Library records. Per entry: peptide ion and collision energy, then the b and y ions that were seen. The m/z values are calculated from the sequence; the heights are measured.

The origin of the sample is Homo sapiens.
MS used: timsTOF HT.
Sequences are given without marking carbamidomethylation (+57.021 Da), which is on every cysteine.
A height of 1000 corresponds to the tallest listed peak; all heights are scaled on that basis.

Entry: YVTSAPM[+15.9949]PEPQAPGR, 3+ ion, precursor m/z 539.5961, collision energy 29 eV
ion at 313.174, 1000 (y6^2) | ion at 329.193, 312 (y3) | ion at 400.230, 279 (y4) | ion at 522.256, 320 (b5) | ion at 548.266, 672 (y10^2) | ion at 625.342, 861 (y6) | ion at 677.825, 336 (y13^2) | ion at 766.344, 344 (b7) |
ion at 851.437, 853 (y8) | ion at 863.397, 328 (b8) | ion at 998.472, 402 (y9) | ion at 1095.525, 434 (y10)

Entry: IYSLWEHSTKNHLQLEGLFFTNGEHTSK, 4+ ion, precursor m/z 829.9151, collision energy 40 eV
ion at 472.251, 606 (y4) | ion at 510.741, 858 (y9^2) | ion at 584.275, 808 (y10^2) | ion at 658.315, 545 (y6) | ion at 663.350, 465 (b5) | ion at 772.358, 586 (y7) | ion at 792.393, 990 (b6) | ion at 805.410, 899 (b13^2) |
ion at 869.439, 556 (b14^2) | ion at 873.406, 667 (y8) | ion at 925.981, 1000 (b15^2) | ion at 979.492, 919 (y17^2) | ion at 990.502, 525 (b16^2) | ion at 1019.013, 717 (b17^2) | ion at 1020.474, 556 (y9) | ion at 1075.555, 626 (b18^2) |
ion at 1149.089, 565 (b19^2) | ion at 1167.543, 525 (y10) | ion at 1194.601, 354 (y21^2) | ion at 1222.624, 232 (b20^2) | ion at 1327.651, 545 (y23^2) | ion at 1337.648, 495 (y12) | ion at 1466.691, 818 (y13) | ion at 1579.775, 455 (y14)

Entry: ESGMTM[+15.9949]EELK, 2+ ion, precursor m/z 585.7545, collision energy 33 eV
ion at 518.282, 849 (y4) | ion at 665.317, 740 (y5) | ion at 766.365, 493 (y6) | ion at 897.406, 767 (y7) | ion at 954.427, 1000 (y8) | ion at 1041.459, 658 (y9)

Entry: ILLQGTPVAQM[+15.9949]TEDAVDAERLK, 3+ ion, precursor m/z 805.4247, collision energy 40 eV
ion at 227.175, 179 (b2) | ion at 308.692, 170 (y5^2) | ion at 340.259, 99 (b3) | ion at 415.740, 177 (y7^2) | ion at 416.298, 181 (y3) | ion at 451.259, 303 (y8^2) | ion at 468.318, 202 (b4) | ion at 525.340, 119 (b5) |
ion at 545.341, 236 (y4) | ion at 573.293, 133 (y10^2) | ion at 616.378, 452 (y5) | ion at 623.817, 149 (y11^2) | ion at 626.387, 142 (b6) | ion at 697.335, 266 (y12^2) | ion at 723.440, 133 (b7) | ion at 731.405, 408 (y6) |
ion at 761.364, 122 (y13^2) | ion at 796.883, 190 (y14^2) | ion at 822.508, 135 (b8) | ion at 830.473, 115 (y7) | ion at 846.417, 225 (y15^2) | ion at 893.545, 142 (b9) | ion at 894.943, 1000 (y16^2) | ion at 901.510, 94 (y8) |
ion at 945.467, 193 (y17^2) | ion at 973.978, 580 (y18^2) | ion at 1016.537, 133 (y9) | ion at 1021.604, 78 (b10) | ion at 1038.007, 303 (y19^2) | ion at 1078.039, 96 (b20^2) | ion at 1094.549, 287 (y20^2) | ion at 1145.580, 94 (y10) |
ion at 1151.091, 124 (y21^2) | ion at 1168.639, 163 (b11) | ion at 1246.627, 115 (y11) | ion at 1393.663, 78 (y12) | ion at 1521.721, 133 (y13) | ion at 1592.758, 119 (y14)

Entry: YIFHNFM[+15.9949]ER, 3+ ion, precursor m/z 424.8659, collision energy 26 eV
ion at 425.187, 853 (y6^2) | ion at 451.197, 615 (y3) | ion at 498.721, 404 (y7^2) | ion at 555.263, 1000 (y8^2) | ion at 561.282, 422 (b4) | ion at 598.265, 422 (y4) | ion at 712.308, 881 (y5) | ion at 849.367, 569 (y6)

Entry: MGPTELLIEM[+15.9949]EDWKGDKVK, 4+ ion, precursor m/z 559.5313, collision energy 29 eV
ion at 374.276, 529 (y3) | ion at 430.753, 369 (y7^2) | ion at 488.267, 312 (y8^2) | ion at 489.303, 503 (y4) | ion at 516.212, 516 (b5) | ion at 546.325, 369 (y5) | ion at 626.306, 707 (y10^2) | ion at 629.296, 446 (b6) |
ion at 674.420, 344 (y6) | ion at 690.827, 516 (y11^2) | ion at 742.380, 223 (b7) | ion at 747.369, 1000 (y12^2) | ion at 803.911, 522 (y13^2) | ion at 860.499, 236 (y7) | ion at 924.974, 318 (y15^2) | ion at 975.498, 382 (y16^2) |
ion at 975.526, 363 (y8) | ion at 1104.568, 331 (y9)